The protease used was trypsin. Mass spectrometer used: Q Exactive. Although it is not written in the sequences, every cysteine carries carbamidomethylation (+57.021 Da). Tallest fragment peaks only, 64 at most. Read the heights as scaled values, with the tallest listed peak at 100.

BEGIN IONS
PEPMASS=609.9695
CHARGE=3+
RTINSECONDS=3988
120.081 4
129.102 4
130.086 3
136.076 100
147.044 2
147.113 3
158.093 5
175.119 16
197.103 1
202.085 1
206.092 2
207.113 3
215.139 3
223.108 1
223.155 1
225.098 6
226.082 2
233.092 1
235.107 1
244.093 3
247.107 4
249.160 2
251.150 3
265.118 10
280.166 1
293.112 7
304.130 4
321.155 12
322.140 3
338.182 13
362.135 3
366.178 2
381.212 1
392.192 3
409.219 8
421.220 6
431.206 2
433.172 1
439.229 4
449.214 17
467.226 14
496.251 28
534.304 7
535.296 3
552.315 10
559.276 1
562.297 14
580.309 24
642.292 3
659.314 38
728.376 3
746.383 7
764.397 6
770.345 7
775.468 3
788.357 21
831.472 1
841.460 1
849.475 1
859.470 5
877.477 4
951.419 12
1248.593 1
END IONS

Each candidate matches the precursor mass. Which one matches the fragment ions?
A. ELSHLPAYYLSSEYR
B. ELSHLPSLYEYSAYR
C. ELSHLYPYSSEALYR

Best fit: B
The matched b and y ions number 5 for A, 12 for B and 5 for C.

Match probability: 0.99
Fragment ions: 175.12 [y1]; 338.18 [y2]; 409.22 [y3]; 496.25 [y4]; 659.31 [y5]; 788.36 [y6]; 951.42 [y7]; 1248.59 [y10]; 467.23 [b4]; 580.31 [b5]; 764.40 [b7]; 877.48 [b8]; 158.09 [y1-NH3]; 321.16 [y2-NH3]; 392.19 [y3-NH3]; 642.29 [y5-NH3]; 770.35 [y6-H2O]; 449.21 [b4-H2O]; 562.30 [b5-H2O]; 746.38 [b7-H2O]; 859.47 [b8-H2O]; 215.14 [a2]; 439.23 [a4]; 552.32 [a5]; 197.10 [internal SH-CO]; 207.11 [internal AY-CO]; 223.16 [internal HL-CO]; 225.10 [internal SH]; 235.11 [internal AY]; 251.15 [internal HL]; 265.12 [internal YE-CO]; 293.11 [internal YE]; 304.13 [internal YSA-H2O]; 322.14 [internal YSA]; 136.08 [immonium Y]